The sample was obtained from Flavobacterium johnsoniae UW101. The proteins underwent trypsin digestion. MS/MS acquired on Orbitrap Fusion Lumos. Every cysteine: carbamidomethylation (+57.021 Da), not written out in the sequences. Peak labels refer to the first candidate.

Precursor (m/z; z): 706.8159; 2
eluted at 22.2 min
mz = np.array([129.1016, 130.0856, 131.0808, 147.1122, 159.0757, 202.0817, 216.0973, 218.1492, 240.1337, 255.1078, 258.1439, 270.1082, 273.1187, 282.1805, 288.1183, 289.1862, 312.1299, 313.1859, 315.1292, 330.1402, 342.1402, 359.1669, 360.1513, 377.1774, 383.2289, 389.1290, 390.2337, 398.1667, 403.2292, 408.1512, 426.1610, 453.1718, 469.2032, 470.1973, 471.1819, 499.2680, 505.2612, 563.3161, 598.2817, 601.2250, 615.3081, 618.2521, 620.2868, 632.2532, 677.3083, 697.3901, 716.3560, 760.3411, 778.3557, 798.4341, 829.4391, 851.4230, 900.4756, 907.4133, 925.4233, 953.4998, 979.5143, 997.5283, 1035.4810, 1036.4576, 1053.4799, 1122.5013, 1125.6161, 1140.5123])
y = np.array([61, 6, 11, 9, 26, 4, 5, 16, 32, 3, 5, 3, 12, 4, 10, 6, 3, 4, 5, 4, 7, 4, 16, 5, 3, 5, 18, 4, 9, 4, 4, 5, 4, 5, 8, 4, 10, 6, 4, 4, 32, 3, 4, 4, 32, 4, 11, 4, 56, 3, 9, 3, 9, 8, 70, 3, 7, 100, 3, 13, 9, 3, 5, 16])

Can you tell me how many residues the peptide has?
The peptide has 14 residues.

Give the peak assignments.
{"129.1016": "y1-18", "130.0856": "y1-17", "131.0808": "a2", "147.1122": "y1", "159.0757": "b2", "202.0817": "int. NS", "216.0973": "int. SQ", "218.1492": "y2", "255.1078": "b3-18", "270.1082": "int. DTA-18", "273.1187": "b3", "288.1183": "int. DTA", "289.1862": "y3", "312.1299": "int. NSQ-18", "330.1402": "int. NSQ", "342.1402": "b4-18", "360.1513": "b4", "389.1290": "int. TGDD", "390.2337": "y4", "470.1973": "b5-18", "471.1819": "b5-17", "505.2612": "y5", "618.2521": "b6-17", "620.2868": "y6", "677.3083": "y7", "760.3411": "y8-18", "778.3557": "y8", "907.4133": "y9-18", "925.4233": "y9", "1036.4576": "y10-17", "1053.4799": "y10", "1122.5013": "y11-18", "1140.5123": "y11"}

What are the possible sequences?
TGNSQFTGDDTAAK
Confidence: confident

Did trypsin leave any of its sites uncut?
Zero.

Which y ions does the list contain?
y1, y2, y3, y4, y5, y6, y7, y8, y9, y10 and y11.

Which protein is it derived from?
RagB/SusD domain protein (Fjoh_4815, A5FAF6), residues 325 to 338.

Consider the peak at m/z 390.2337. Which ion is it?
The peak at m/z 390.2337 comes from y4, that is, the last 4 residues (TAAK), charge 1+.